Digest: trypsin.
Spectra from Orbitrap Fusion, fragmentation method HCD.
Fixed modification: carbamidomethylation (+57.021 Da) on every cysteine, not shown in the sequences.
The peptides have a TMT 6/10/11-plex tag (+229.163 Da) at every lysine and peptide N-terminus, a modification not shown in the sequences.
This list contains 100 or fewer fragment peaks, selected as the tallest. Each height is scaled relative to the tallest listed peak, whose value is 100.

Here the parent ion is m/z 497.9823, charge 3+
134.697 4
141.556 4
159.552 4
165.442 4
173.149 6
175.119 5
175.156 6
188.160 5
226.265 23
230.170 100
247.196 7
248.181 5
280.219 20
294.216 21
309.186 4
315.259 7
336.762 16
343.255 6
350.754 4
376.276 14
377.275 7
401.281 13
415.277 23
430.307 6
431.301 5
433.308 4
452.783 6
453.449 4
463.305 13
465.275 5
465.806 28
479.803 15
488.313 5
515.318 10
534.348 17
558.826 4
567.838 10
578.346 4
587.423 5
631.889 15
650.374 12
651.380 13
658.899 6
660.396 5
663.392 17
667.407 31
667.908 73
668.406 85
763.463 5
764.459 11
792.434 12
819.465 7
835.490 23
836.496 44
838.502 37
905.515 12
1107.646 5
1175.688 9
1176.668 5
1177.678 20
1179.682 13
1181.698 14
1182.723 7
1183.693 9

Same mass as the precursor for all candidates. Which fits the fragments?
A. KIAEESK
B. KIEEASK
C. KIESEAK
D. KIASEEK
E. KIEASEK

Option B.

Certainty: 0.98
What each peak is:
mz,ion
376.276,y_1
463.305,y_2
534.348,y_3
663.392,y_4
792.434,y_5
905.515,y_6
587.423,b_1
294.216,b_1++
350.754,b_2++
415.277,b_3++
479.803,b_4++
515.318,b_5++
558.826,b_6++
230.170,whole tag